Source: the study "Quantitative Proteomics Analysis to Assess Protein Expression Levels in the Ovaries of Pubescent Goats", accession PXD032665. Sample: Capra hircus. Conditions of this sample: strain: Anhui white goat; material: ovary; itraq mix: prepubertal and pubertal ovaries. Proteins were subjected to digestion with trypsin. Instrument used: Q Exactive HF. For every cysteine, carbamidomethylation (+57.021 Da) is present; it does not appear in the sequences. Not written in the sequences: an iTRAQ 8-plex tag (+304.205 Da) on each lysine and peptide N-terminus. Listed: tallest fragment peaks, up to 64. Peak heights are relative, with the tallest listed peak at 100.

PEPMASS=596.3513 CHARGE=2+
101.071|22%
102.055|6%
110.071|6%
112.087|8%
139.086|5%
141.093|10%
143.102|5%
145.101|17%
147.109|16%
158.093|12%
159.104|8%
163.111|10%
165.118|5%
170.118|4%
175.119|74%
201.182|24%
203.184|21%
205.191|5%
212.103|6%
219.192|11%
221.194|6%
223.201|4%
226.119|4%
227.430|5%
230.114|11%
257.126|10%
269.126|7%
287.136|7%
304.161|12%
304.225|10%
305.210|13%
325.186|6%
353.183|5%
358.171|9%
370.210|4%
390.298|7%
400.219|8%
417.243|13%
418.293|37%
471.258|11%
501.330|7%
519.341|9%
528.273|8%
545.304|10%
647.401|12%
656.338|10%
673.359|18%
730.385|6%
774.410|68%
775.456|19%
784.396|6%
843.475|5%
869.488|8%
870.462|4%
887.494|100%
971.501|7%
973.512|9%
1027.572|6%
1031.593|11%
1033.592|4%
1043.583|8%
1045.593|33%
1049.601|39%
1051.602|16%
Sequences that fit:
- ITQQLER (confidence 99%)
Theoretical neutral mass: 1190.6926 Da
Error: -3.8 ppm
Intensity explained: 44%
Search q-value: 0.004
Organism: Capra hircus
Measured neutral mass: 1190.688 Da
Order not fixed by the main ion series: none
Explained peaks: 175.12 = y1, 774.41 = y6, 418.29 = b1, 101.07 = Q immonium, 775.46 = b4, 673.36 = y5, 417.24 = y3, 305.21 = intact tag, 647.40 = b3, 158.09 = y1-17, 304.16 = y2, 545.30 = y4, 656.34 = y5-17, 519.34 = b2, 358.17 = int. TQQ, 400.22 = y3-17, 112.09 = R-17 immonium, 528.27 = y4-17, 287.14 = y2-17, 390.30 = a1, 501.33 = b2-18, 102.06 = E immonium, 370.21 = int. QQL